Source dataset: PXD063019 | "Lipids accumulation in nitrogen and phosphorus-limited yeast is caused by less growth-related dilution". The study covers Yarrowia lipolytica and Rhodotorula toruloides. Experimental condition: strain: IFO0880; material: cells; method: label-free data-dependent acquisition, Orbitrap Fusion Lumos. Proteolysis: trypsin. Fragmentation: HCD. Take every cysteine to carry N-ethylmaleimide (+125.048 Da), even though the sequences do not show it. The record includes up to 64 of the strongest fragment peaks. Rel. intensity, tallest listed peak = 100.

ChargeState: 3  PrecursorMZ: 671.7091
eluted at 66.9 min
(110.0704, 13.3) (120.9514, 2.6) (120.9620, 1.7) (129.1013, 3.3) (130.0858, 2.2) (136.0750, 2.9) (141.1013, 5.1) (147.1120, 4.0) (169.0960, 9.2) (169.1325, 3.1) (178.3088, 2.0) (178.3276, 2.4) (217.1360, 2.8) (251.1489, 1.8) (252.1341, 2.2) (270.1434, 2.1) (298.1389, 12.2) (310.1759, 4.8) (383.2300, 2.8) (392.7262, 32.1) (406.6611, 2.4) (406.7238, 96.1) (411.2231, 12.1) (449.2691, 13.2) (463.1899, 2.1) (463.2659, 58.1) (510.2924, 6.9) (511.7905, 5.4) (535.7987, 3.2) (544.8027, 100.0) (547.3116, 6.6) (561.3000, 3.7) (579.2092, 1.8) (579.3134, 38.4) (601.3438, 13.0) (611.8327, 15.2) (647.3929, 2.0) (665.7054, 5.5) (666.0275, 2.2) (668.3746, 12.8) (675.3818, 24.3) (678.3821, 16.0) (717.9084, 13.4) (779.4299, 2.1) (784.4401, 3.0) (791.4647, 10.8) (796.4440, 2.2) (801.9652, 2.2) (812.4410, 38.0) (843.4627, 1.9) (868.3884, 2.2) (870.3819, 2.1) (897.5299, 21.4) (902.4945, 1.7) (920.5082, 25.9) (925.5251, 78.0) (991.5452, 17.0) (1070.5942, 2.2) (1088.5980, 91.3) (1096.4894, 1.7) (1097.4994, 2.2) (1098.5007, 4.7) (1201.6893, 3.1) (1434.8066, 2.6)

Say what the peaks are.
| m/z | ion |
|---|---|
| 110.07 | immonium H |
| 129.10 | y1-H2O |
| 130.09 | y1-NH3 |
| 136.08 | immonium Y |
| 141.10 | internal PA-CO |
| 147.11 | y1 |
| 169.10 | internal PA |
| 251.15 | internal LH |
| 252.13 | internal PAT-H2O |
| 270.14 | internal PAT |
| 298.14 | internal PAE |
| 310.18 | y2 |
| 406.72 | b6 2+ |
| 411.22 | y3 |
| 463.27 | b7 2+ |
| 510.29 | internal PAEIV |
| 511.79 | b8 2+ |
| 535.80 | y10-H2O 2+ |
| 544.80 | y10 2+ |
| 547.31 | b9 2+ |
| 561.30 | y5-H2O |
| 579.31 | y5 |
| 601.34 | y11 2+ |
| 611.83 | b10 2+ |
| 665.71 | precursor-H2O 3+ |
| 668.37 | b11 2+ |
| 675.38 | b5 |
| 678.38 | y6 |
| 717.91 | b12 2+ |
| 791.46 | y7 |
| 812.44 | b6 |
| 897.53 | a7 |
| 902.49 | y8-H2O |
| 920.51 | y8 |
| 925.53 | b7 |
| 991.55 | y9 |
| 1070.59 | y10-H2O |
| 1088.60 | y10 |
| 1201.69 | y11 |
| 1434.81 | b12 |

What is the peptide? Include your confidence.
  LREYLHLPAEIVPATYK | confident

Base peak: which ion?
Assignment for m/z 544.8027: y10 2+, i.e. the last 10 residues (PAEIVPATYK), charge 2+.

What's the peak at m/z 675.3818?
m/z: 675.3818 | Ion: b5 | Description: the first 5 residues (LREYL), charge 1+

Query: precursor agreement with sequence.
Calc. m/z 671.7104, error -2.0 ppm.

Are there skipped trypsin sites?
The enzyme failed to cut after R2, giving a count of 1.